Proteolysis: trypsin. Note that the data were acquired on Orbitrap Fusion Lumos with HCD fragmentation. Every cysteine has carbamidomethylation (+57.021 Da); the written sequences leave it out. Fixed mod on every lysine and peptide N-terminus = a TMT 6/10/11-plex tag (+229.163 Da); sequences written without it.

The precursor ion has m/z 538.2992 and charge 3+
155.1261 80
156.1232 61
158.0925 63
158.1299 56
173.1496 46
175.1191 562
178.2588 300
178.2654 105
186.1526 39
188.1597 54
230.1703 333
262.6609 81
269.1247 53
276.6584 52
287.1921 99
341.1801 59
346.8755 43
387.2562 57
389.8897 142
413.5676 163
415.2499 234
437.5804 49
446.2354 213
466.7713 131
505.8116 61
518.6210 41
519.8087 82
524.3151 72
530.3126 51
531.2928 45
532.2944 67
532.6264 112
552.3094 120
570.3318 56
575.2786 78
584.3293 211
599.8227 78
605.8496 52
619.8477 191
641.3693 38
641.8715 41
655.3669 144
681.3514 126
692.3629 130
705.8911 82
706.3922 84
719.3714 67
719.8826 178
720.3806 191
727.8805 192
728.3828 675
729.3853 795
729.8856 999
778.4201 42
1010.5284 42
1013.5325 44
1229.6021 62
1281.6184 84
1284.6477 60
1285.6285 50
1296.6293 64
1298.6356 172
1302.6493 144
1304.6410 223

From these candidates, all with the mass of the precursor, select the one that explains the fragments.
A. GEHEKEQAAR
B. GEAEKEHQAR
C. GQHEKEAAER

Choice C, GQHEKEAAER. Matched b and y ions per candidate: 3 for A, 3 for B and 17 for C.

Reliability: 99%
Explained peaks: 175.1191 is y1+, 230.1703 is whole tag, 415.2499 is b2+, 446.2354 is y4+, 584.3293 is b6++, 619.8477 is b7++, 720.3806 is b9++ M+1, 719.8826 is b9++, 655.3669 is b8++, 466.7713 is y6++, 681.3514 is b4+, 552.3094 is b3+, 532.6264 is prec-NH3+++, 287.1921 is b1+, 519.8087 is b5++, 575.2786 is y5+, 599.8227 is y8++, 524.3151 is a3+, 532.2944 is prec-H2O+++, 158.0925 is y1-NH3+, 341.1801 is b4++, 387.2562 is a2+, 276.6584 is b3++, 531.2928 is y7++